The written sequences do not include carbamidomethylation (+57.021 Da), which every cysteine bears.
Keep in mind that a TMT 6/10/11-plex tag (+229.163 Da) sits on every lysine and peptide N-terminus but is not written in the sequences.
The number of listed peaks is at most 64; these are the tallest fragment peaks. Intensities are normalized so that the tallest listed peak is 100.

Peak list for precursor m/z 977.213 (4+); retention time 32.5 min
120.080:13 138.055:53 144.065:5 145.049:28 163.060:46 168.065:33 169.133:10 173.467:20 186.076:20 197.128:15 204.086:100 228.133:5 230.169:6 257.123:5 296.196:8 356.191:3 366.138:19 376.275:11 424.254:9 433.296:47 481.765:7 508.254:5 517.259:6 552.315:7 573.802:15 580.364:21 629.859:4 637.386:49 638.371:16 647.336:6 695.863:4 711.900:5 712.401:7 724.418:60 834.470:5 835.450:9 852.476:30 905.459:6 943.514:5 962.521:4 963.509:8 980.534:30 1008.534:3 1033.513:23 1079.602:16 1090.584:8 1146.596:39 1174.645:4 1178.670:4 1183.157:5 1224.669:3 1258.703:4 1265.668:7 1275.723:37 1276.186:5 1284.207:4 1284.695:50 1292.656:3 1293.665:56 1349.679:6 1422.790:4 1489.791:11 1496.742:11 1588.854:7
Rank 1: AN(HexNAc2Hex7)WTQLFPVVQQSGFGK, 0.90
Elemental formula: C163[13C]8H267N27[15N]2O73; Theoretical neutral mass: 3904.8281 Da; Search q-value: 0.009; Source protein: Copper acquisition factor BIM1-like domain-containing protein (CTHT_0039950, G0S8Q3); Residues: 91-107; Organism: Chaetomium thermophilum
Ion assignments: 204.086 -> oxonium HexNAc, 724.418 -> y5+, 138.055 -> oxonium HexNAc fragment, 1284.695 -> Y1++, 637.386 -> y4+, 433.296 -> y2+, 1275.723 -> y10+, 168.065 -> oxonium HexNAc-2H2O, 980.534 -> y7+, 852.476 -> y6+, 580.364 -> y3+, 186.076 -> oxonium HexNAc-H2O, 366.138 -> oxonium HexHexNAc, 638.371 -> y10++, 1079.602 -> y8+, 197.128 -> PV internal, 120.080 -> F immonium, 376.275 -> y1+, 169.133 -> PV-CO internal, 424.254 -> PVVQ internal, 835.450 -> y6-NH3+, 296.196 -> PVV internal, 963.509 -> y7-NH3+, 1090.584 -> b7+, 481.765 -> y7-H2O++, 552.315 -> PVVQQ internal, 712.401 -> y11++ isotope, 230.169 -> cleaved tag, 228.133 -> VQ internal, 1183.157 -> Y0++, 144.065 -> oxonium HexNAc fragment, 257.123 -> QQ internal, 711.900 -> y11++, 943.514 -> b6+, 834.470 -> y6-H2O+, 1258.703 -> y10-NH3+, 1178.670 -> y9+, 1422.790 -> y11+, 962.521 -> y7-H2O+, 356.191 -> VQQ internal

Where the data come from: Organism of origin: Thermochaetoides thermophila. Experimental condition: strain: CGMCC 3.17990; material: mycelium; medium: CCM medium; time: 3 days growth; temperature: 30, 50 and 55 °C mixed in one TMT set; fraction: 15. The digestion used trypsin. Measured on Q Exactive Plus (HCD).